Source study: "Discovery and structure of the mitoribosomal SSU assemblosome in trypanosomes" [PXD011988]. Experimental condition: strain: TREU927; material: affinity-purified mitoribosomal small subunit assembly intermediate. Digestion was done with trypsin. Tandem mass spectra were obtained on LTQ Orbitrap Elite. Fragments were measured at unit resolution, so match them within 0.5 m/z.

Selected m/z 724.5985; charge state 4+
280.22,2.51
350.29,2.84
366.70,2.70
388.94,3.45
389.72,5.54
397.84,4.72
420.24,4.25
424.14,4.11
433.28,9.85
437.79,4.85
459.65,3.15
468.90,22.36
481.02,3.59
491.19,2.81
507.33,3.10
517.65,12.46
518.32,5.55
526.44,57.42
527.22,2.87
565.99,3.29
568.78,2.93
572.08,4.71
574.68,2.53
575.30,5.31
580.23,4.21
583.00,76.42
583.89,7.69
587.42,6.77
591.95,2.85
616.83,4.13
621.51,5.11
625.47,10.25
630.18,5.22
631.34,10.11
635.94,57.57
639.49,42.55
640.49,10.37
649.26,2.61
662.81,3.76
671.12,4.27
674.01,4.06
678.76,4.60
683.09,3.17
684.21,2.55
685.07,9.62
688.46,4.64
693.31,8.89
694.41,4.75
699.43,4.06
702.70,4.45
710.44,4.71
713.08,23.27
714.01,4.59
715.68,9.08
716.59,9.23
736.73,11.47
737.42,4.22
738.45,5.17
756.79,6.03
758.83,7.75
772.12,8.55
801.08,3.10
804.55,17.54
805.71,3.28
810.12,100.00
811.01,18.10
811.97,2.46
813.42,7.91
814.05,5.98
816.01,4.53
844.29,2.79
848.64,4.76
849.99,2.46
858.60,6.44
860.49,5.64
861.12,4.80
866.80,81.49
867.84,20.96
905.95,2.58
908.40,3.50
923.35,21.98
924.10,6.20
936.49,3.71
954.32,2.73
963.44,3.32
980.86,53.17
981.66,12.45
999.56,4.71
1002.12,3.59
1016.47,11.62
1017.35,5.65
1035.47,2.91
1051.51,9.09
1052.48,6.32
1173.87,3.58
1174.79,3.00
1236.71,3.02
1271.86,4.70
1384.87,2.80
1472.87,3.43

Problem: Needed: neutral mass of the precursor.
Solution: Neutral mass: 2894.365 Da; formula: (m/z − 1.00728) × 4.

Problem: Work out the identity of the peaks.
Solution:
- 621.51: y5
- 635.94: y11++
- 1384.87: y12
- 693.31: y12++
- 736.73: y13++
- 810.12: y14++
- 866.80: y15++
- 923.35: y16++
- 980.86: y17++
- 1016.47: y18++
- 772.12: y21+++
- 433.28: b7++
- 936.49: b8
- 468.90: b8++
- 1051.51: b9
- 526.44: b9++
- 583.00: b10++
- 639.49: b11++
- 713.08: b12++
- 813.42: b14++
- 804.55: b14-H2O++
- 1052.48: b9 isotope

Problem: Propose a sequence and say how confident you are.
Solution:
- C(cam)HREPNAADLLFSNPPPKDDTEIMK - 0.99

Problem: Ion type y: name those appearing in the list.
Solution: y5, y11, y12, y13, y14, y15, y16, y17, y18 and y21.

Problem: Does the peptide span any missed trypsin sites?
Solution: 2 skipped, after R3 and K18.